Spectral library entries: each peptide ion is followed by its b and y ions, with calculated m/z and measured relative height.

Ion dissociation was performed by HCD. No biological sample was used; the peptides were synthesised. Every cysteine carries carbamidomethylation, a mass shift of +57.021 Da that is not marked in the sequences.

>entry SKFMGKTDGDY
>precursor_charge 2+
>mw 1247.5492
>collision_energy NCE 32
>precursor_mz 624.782
No.  m/z (Th)  RA  Ion
1  216.134  100.0  b2
2  1033.430  57.0  y9
3  755.321  52.0  y7
4  363.203  49.0  b3
5  886.361  44.0  y8
6  182.081  28.0  y1
7  494.243  11.0  b4
8  534.245  11.0  b10(2+)
9  698.299  11.0  y6
10  581.266  10.0  y10(2+)
11  297.108  9.0  y2
12  570.204  8.0  y5
13  517.218  6.0  y9(2+)
14  1067.483  6.0  b10
15  354.130  4.0  y3
16  679.360  4.0  b6
17  895.434  3.0  b8
18  448.221  2.0  b8(2+)
19  551.265  2.0  b5
20  780.407  2.0  b7
21  952.456  2.0  b9
22  469.157  1.0  y4
//

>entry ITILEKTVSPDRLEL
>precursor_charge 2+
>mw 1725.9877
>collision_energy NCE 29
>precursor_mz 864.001
No.  m/z (Th)  RA  Ion
1  1029.557  100.0  y9
2  829.441  78.0  y7
3  1157.652  56.0  y10
4  1286.695  49.0  y11
5  928.510  48.0  y8
6  742.409  42.0  y6
7  807.459  39.0  y14(2+)
8  328.223  30.0  b3
9  215.139  28.0  b2
10  700.393  27.0  y12(2+)
11  756.935  27.0  y13(2+)
12  798.454  26.0  b14(2+)
13  1399.779  24.0  y12
14  530.330  21.0  y4
15  799.492  21.0  b7
16  441.307  16.0  b4
17  570.350  15.0  b5
18  579.330  15.0  y10(2+)
19  898.561  10.0  b8
20  643.851  8.0  y11(2+)
21  985.593  8.0  b9
22  733.932  7.0  b13(2+)
23  677.390  6.0  b12(2+)
24  698.445  6.0  b6
25  1512.863  6.0  y13
26  1197.672  3.0  b11
27  1613.911  2.0  y14
28  645.357  1.0  y5
//

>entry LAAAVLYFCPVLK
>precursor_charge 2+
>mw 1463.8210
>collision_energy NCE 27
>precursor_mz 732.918
No.  m/z (Th)  RA  Ion
1  1039.564  100.0  y8
2  926.480  90.0  y7
3  763.417  43.0  y6
4  327.203  39.0  b4
5  426.271  39.0  b5
6  1138.633  35.0  y9
7  256.166  31.0  b3
8  456.318  22.0  y4
9  185.128  18.0  b2
10  616.349  18.0  y5
11  539.355  14.0  b6
12  1209.670  12.0  y10
13  1280.707  11.0  y11
14  147.113  5.0  y1
15  702.419  5.0  b7
16  260.197  4.0  y2
17  520.286  2.0  y8(2+)
18  1009.518  2.0  b9
19  1351.744  2.0  y12
20  463.744  1.0  y7(2+)
21  569.820  1.0  y9(2+)
22  849.487  1.0  b8
//

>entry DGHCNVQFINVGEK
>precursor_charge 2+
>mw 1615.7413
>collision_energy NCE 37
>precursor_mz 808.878
No.  m/z (Th)  RA  Ion
1  310.115  100.0  b3
2  333.177  97.0  y3
3  546.288  57.0  y5
4  683.257  57.0  b6
5  811.315  51.0  b7
6  147.113  47.0  y1
7  432.245  47.0  y4
8  584.188  45.0  b5
9  958.384  43.0  b8
10  470.145  37.0  b4
11  659.372  25.0  y6
12  806.441  23.0  y7
13  934.499  14.0  y8
14  276.155  11.0  y2
15  1071.468  11.0  b9
16  1307.641  11.0  y11
17  1033.568  9.0  y9
18  1147.611  9.0  y10
19  479.695  7.0  b8(2+)
20  722.854  7.0  y12(2+)
21  406.161  6.0  b7(2+)
22  1185.511  6.0  b10
//

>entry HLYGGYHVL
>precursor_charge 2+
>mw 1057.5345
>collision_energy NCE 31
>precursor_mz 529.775
No.  m/z (Th)  RA  Ion
1  414.693  100.0  b7(2+)
2  691.320  50.0  b6
3  251.150  44.0  b2
4  808.399  25.0  y7
5  464.227  19.0  b8(2+)
6  828.379  12.0  b7
7  921.483  9.0  y8
8  231.170  7.0  y2
9  368.229  7.0  y3
10  645.336  6.0  y6
11  414.214  4.0  b3
12  528.257  3.0  b5
13  531.293  2.0  y4
14  588.314  1.0  y5
//